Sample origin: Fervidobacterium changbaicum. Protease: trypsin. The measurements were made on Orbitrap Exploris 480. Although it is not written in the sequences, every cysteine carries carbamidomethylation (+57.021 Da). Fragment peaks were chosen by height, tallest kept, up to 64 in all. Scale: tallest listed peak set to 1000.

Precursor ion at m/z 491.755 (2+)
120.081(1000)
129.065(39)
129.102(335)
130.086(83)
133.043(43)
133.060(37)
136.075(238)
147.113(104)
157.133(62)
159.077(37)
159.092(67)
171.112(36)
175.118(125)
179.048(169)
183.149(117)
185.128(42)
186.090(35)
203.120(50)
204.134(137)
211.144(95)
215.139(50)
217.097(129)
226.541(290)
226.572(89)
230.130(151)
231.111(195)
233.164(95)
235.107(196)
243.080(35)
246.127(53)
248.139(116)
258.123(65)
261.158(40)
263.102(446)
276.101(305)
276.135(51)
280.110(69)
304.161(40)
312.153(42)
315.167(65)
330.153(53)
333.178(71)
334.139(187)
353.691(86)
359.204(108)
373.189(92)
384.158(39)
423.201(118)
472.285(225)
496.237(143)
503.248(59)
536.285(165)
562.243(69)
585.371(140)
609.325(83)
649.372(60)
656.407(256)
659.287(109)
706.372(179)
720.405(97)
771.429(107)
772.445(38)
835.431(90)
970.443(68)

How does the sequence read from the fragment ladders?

Precursor neutral mass is 981.495 Da (m/z 491.755, charge state 2+).

y ladder as read from the C-terminus, with water plus a proton (19.018) as the base:
y1 175.118: +156.100 = R
y3 423.201: +248.083 = a mass that would fit M(+15.99) + T
y4 536.285: +113.084 = L/I
y5 649.372: +113.087 = L/I
y6 720.405: +71.033 = A
y7 835.431: +115.026 = D
Remaining mass between the last y ion and MH+: 147.07 = F

b ions in order from the N-terminus, measured from a proton (1.007):
b2 263.102: +262.095 = a mass that would fit D + F, or M + M
b3 334.139: +71.037 = A

Combined: FDALL[248.083 Da]R. These steps give only the mass of each gap. Leu and Ile weigh the same, so both are written L.

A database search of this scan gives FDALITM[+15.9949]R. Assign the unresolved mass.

248.083 Da is TM[+15.9949], whose residues add up to 248.083.
Whole peptide: calculated 981.495 Da, measured 981.495.

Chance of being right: 95%
Fragment matches: 120.081 Imm-F | 175.118 y1 | 235.107 a2 | 263.102 b2 | 334.139 b3 | 359.204 y3-CH4SO | 423.201 y3 | 472.285 y4-CH4SO | 536.285 y4 | 585.371 y5-CH4SO | 649.372 y5 | 656.407 y6-CH4SO | 720.405 y6 | 771.429 y7-CH4SO | 835.431 y7
Likely co-fragmented peptide: QFPLYEGK (2+, m/z 491.26): 147.113 y1 | 204.134 y2 | 276.135 b2 | 333.178 y3 | 496.237 y4 | 609.325 y5 | 706.372 y6